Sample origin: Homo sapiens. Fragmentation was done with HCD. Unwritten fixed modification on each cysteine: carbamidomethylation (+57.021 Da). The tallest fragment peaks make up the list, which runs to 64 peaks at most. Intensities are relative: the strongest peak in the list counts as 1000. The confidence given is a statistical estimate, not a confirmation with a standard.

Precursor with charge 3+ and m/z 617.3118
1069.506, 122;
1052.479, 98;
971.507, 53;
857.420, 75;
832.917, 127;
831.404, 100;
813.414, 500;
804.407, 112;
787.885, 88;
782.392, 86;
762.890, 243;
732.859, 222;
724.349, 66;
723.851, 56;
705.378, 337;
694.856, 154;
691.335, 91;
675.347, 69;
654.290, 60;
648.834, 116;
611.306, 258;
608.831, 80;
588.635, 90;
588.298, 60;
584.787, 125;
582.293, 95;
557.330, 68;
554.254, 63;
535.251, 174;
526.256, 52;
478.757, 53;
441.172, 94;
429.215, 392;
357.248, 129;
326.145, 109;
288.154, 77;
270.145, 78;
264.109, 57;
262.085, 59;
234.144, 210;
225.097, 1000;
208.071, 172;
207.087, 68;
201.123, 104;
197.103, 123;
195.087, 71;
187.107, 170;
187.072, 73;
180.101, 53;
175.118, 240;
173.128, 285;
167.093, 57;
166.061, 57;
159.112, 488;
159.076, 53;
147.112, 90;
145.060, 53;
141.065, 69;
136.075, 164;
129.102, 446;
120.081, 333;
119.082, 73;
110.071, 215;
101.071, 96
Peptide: SHTDIKVPDFSEYRR
Match probability: 0.99
Calculated monoisotopic mass: 1848.9119 Da | Intensity explained: 54% | Bond coverage: 9 of 14
Peak identities:
110.07 → immonium H
120.08 → immonium F
136.08 → immonium Y
175.12 → y1
197.10 → a2
207.09 → b2-H2O
225.10 → b2
326.15 → b3
429.22 → y6 2+
441.17 → b4
526.26 → a5
535.25 → y8 2+
554.25 → b5
584.79 → y9 2+
588.30 → y14 3+
588.64 → y14 3+ isotope
611.31 → precursor-H2O 3+
648.83 → y10 2+
705.38 → y11 2+
762.89 → y12 2+
804.41 → y13-H2O 2+
813.41 → y13 2+
857.42 → y6
1052.48 → y8-NH3
1069.51 → y8